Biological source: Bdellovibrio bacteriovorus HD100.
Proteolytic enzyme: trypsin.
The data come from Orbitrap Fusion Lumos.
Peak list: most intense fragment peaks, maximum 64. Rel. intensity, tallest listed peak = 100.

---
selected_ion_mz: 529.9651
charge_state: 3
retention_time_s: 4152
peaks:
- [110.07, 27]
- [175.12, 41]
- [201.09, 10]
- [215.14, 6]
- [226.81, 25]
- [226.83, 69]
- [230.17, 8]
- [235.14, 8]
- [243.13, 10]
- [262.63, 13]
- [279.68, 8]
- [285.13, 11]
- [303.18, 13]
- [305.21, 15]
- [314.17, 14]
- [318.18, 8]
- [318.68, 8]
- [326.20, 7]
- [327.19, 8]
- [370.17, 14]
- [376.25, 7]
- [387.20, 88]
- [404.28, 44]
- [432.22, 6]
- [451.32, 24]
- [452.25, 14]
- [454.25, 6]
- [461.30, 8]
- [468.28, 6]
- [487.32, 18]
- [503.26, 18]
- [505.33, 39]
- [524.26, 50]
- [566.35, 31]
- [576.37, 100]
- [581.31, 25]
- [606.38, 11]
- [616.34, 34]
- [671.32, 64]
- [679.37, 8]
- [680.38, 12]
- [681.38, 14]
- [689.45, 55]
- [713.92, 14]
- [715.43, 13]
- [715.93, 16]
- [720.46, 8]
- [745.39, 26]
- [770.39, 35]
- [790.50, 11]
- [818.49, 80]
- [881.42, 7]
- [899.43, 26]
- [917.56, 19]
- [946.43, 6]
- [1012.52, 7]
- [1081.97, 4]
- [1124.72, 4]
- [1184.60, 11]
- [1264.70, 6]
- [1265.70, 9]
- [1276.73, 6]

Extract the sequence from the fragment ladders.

Precursor (3+) at m/z 529.9651: neutral mass 1586.873 Da.

y ions read from the C-terminal end; the starting point is water plus a proton (19.018):
y1 175.12: +156.10 = R
y3 387.20: +212.08 = perhaps D + P (order unknown)
y4 524.26: +137.06 = H
y5 671.32: +147.06 = F
y6 770.39: +99.07 = V
y7 899.43: +129.04 = E
y8 1012.52: +113.09 = L/I
y10 1184.60: +172.08 = perhaps A + T (order unknown)
Spacing between the final y ion and MH+: 403.28 = V with the terminal +304.21

The b ions, taken from the N-terminus, build up from a proton (1.007):
b1 404.28: +403.27 = V with the terminal +304.21
b2 505.33: +101.05 = T
b3 576.37: +71.04 = A
b4 689.45: +113.08 = L/I
b5 818.49: +129.04 = E
b6 917.56: +99.07 = V

Reading, N- to C-terminus: [TMTpro]-VTALEVFH[212.08 Da]R (unresolved stretches are given as masses). Mass does not tell L from I, so L stands for either.

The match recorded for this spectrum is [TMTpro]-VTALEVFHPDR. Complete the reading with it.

212.08: PD, 212.080 by calculation
The whole peptide comes to 1586.874 Da, against 1586.873 measured.

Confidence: almost certain
Peak assignments: y1 175.12, y3 387.20, y4 524.26, y4(2+) 262.63, y5 671.32, y6 770.39, y7 899.43, y8 1012.52, y10 1184.60, b1 404.28, b2 505.33, b3 576.37, b4 689.45, b5 818.49, b6 917.56, y3-NH3 370.17, y7-H2O 881.42, b2-H2O 487.32, a5 790.50, int(LE-CO) 215.14, int(LE) 243.13, int(FH) 285.13, int(ALE) 314.17, imm H 110.07, cleaved tag 305.21